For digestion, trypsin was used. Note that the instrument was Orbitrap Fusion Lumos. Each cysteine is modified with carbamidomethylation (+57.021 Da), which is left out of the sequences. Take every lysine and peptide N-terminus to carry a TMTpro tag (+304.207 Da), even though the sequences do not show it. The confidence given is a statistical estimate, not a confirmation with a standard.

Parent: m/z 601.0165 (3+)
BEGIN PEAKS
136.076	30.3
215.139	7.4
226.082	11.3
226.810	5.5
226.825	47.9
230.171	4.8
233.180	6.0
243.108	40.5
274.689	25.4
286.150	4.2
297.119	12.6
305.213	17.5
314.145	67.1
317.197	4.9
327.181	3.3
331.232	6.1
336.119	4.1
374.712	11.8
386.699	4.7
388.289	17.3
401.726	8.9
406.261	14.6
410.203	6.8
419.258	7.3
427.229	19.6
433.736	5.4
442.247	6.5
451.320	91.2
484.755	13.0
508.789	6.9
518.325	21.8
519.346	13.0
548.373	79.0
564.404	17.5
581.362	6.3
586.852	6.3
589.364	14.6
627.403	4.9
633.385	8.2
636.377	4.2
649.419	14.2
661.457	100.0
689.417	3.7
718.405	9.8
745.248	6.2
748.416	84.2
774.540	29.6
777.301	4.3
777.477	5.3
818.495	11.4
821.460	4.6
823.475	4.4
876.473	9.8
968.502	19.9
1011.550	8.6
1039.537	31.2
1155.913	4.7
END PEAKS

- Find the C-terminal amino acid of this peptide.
  The residue is lysine (K).

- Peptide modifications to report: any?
  Modifications to report: none.

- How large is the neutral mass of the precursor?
  1800.028 Da, calculated as (m/z − 1.00728) × 3.

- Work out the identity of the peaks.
  136.076 (Y immonium), 274.689 (y2²⁺), 305.213 (whole tag), 336.119 (internal-DYG), 406.261 (b1), 451.320 (y1), 519.346 (b2), 548.373 (y2), 633.385 (b3), 649.419 (y3), 748.416 (b4), 968.502 (b6), 1039.537 (b7)

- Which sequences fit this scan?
  TINDYGALTPK
Probability: 99%

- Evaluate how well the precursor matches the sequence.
  The expected m/z is 601.0166, making the error -0.1 ppm.

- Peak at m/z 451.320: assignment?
  The ion y1 accounts for m/z 451.320: the last residue (K), charge 1+.

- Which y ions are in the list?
  y1, y2 and y3.